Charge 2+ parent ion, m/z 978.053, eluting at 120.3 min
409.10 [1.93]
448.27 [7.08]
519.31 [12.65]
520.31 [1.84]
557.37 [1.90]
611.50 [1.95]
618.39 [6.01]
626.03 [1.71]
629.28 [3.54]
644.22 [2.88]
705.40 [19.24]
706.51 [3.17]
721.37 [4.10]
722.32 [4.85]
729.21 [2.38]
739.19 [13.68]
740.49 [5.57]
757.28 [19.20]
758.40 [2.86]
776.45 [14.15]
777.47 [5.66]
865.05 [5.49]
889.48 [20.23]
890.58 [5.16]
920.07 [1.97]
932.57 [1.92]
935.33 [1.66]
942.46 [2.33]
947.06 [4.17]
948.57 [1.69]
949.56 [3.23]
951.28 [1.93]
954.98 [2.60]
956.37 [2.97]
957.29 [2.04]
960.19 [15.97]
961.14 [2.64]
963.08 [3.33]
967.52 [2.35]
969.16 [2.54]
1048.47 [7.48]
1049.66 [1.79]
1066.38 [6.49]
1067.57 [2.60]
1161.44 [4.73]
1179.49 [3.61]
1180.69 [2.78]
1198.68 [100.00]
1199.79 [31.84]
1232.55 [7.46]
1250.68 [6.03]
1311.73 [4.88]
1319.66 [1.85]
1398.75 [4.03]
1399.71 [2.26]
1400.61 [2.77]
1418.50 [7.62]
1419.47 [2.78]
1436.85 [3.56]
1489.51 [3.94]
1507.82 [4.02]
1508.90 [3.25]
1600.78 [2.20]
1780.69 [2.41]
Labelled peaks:
448.27,y3
519.31,y4
618.39,y5
705.40,y6
776.45,y7
889.48,y8
1198.68,y11
1311.73,y12
1398.75,y13
1600.78,y15
865.05,y16(2+)
557.37,b5
644.22,b6
967.52,b9
1250.68,b12
1436.85,b14
1507.82,b15
740.49,b7-17
949.56,b9-18
1319.66,b13-18
757.28,b7 or y14(2+)
969.16,prec-18(2+)
520.31,y4+i
706.51,y6+i
777.47,y7+i
890.58,y8+i
1199.79,y11+i
1399.71,y13+i
1508.90,b15+i
Assignment: LIQSDSIPLVLASVAC(cam)IR - 99%
Molecular formula: C86H151N23O26S | Calculated monoisotopic mass: 1954.0921 Da | Intensity explained: 69% | Bonds covered: 12 of 17 | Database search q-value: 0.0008 | Source protein: Vacuolar protein 8 (VAC8, P39968) | Order not fixed by the main ion series: S4-D5, P8-L9, C16-R18

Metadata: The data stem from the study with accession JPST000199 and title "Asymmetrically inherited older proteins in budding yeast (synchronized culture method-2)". Species sampled: Saccharomyces cerevisiae. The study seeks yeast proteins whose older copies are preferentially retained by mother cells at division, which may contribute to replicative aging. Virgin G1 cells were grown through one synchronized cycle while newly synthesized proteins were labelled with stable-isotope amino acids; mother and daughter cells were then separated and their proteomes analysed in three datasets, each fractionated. Sample details: run type: fraction series; material: daughter cells; time: one synchronized cell cycle from virgin G1 cells; fraction: 11. The proteins had been digested by trypsin. Acquisition was done on LTQ Orbitrap. The fragment scans are low resolution (about ±0.5 m/z).